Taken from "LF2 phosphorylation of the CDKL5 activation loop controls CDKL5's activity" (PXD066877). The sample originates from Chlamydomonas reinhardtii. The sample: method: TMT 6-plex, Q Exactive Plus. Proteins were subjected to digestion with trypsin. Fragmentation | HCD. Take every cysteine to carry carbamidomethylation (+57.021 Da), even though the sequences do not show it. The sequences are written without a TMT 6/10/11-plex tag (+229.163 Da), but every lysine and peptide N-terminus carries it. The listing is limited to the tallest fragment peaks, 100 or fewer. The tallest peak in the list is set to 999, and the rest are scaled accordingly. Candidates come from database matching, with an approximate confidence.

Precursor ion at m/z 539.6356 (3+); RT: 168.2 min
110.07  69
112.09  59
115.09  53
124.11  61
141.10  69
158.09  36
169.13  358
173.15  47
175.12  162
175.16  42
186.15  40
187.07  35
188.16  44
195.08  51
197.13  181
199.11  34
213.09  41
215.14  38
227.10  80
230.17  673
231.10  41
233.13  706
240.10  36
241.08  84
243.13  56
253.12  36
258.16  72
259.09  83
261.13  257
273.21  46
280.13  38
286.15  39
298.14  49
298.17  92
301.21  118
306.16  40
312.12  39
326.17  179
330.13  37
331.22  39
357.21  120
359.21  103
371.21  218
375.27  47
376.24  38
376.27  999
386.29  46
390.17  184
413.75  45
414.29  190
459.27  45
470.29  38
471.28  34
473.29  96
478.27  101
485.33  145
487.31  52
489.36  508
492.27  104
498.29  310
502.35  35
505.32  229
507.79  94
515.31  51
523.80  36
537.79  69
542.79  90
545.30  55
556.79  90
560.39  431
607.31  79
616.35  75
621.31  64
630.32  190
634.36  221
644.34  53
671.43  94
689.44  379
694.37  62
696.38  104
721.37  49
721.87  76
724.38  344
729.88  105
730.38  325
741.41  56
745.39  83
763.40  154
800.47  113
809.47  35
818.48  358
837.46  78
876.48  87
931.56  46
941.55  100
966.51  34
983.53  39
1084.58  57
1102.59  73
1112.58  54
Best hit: ERPELEEEK
How sure: very high, 99%
Modifications: only the fixed ones; Formula: C64[13C]8H119N15[15N]2O24; Calculated monoisotopic mass: 1615.8823 Da; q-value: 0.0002; Measured neutral mass: 1615.885 Da
Identified fragments: [(112.09, "immonium R-NH3"), (230.17, "tag ion"), (258.16, "b2 2+"), (298.17, "b3-NH3 2+"), (331.22, "a1"), (359.21, "b1"), (371.21, "b4 2+"), (376.27, "y1"), (487.31, "y2-H2O"), (492.27, "b6 2+"), (498.29, "b2-NH3"), (505.32, "y2"), (515.31, "b2"), (542.79, "y7-H2O 2+"), (556.79, "b7 2+"), (616.35, "y3-H2O"), (621.31, "b8 2+"), (634.36, "y3"), (724.38, "b4-NH3"), (741.41, "b4"), (745.39, "y4-H2O"), (763.40, "y4"), (837.46, "b5-NH3"), (876.48, "y5"), (966.51, "b6-NH3"), (983.53, "b6"), (1084.58, "a7"), (1102.59, "y7"), (1112.58, "b7")]